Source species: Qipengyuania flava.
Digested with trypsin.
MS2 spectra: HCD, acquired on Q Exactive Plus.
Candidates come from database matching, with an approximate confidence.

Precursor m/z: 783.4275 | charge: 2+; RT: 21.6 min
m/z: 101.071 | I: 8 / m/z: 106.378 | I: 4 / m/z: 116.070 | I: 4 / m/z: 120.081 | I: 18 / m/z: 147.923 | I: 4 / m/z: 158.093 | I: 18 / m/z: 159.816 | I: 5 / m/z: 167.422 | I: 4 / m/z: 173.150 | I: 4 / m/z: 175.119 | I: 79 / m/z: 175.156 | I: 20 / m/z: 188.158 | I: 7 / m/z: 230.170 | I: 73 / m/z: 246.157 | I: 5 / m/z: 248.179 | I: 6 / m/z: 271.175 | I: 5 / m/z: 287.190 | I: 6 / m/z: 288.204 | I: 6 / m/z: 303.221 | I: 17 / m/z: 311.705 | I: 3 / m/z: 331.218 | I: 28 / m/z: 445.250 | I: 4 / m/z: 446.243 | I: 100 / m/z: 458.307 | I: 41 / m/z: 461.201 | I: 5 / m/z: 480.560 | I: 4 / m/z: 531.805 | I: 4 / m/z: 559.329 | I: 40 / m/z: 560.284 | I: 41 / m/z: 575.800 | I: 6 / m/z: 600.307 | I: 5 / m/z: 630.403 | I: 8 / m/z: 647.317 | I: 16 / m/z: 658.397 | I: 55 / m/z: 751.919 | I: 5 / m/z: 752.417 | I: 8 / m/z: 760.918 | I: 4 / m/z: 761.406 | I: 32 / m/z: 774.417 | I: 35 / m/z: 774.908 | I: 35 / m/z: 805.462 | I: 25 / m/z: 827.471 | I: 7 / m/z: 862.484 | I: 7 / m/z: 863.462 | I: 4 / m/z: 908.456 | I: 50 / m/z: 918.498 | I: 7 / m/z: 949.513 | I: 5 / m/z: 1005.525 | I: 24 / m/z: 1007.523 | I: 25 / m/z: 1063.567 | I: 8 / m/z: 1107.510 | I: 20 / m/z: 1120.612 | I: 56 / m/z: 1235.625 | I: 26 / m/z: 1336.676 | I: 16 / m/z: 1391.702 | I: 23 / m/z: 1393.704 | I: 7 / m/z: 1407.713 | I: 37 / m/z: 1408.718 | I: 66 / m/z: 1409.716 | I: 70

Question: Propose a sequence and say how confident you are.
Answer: (tmt)-TDLVFGSNSQLR, probability 0.99

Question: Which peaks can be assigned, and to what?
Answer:
b2	446.243
y1	175.119
tag ion	230.170
y10	1120.612
b4	658.397
y8	908.456
b3	559.329
precursor-NH3++	774.908
precursor-H2O++	774.417
b1	331.218
y11	1235.625
y9	1007.523
b5	805.462
Imm-F	120.081
y1-NH3	158.093
a1	303.221
b8	1063.567
Imm-Q	101.071
a4	630.403
b6	862.484
y2	288.204
y2-NH3	271.175
b7	949.513
y5-NH3	600.307

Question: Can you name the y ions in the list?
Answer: y1, y2, y8, y9, y10 and y11.

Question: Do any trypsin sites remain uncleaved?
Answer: It has none.